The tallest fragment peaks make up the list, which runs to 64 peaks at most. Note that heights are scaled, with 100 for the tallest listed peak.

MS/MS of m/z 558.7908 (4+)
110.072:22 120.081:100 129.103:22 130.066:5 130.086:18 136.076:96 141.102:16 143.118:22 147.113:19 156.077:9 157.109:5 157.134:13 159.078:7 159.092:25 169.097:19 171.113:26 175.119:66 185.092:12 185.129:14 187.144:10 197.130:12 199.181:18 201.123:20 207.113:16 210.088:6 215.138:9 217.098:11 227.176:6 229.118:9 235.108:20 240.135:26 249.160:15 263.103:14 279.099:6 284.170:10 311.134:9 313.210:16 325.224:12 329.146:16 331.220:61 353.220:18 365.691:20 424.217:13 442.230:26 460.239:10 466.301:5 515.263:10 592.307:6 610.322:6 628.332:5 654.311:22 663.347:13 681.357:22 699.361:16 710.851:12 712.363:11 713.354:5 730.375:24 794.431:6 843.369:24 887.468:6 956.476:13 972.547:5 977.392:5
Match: IGSTTPAALLYDALDHFDRR - 99%
Formula: C99H154N28O31 | Calculated monoisotopic mass: 2231.1335 Da | Error: +0.3 ppm | Bond coverage: 10 of 19 | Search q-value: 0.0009 | Residues whose order the peaks leave open: I1-G2, S3-T5, P6-A7, Y11-D12, A13-D15, H16-D18
Peak annotations: {"y1": 175.119, "y2": 331.220, "y5": 730.375, "y5++": 365.691, "y8++": 515.263, "y10++": 654.311, "y11++": 710.851, "b2": 171.113, "b5": 460.239, "b7": 628.332, "b8": 699.361, "y1-H2O": 157.109, "y2-H2O": 313.210, "y5-H2O": 712.363, "y5-NH3": 713.354, "b3-H2O": 240.135, "b5-H2O": 442.230, "b7-H2O": 610.322, "b8-H2O": 681.357, "a2": 143.118, "int. PA-CO": 141.102, "int. AL-CO": 157.134, "int. PA": 169.097, "int. AL": 185.129, "int. LL-CO": 199.181, "int. LD-CO": 201.123, "int. LL": 227.176, "int. LD": 229.118, "int. FD-CO": 235.108, "int. FD": 263.103, "int. YD": 279.099, "int. PAAL": 353.220, "int. PAALL": 466.301, "Imm-H": 110.072, "Imm-F": 120.081, "Imm-Y": 136.076}

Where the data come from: The enzyme used for digestion was trypsin. Instrument of acquisition: Q Exactive.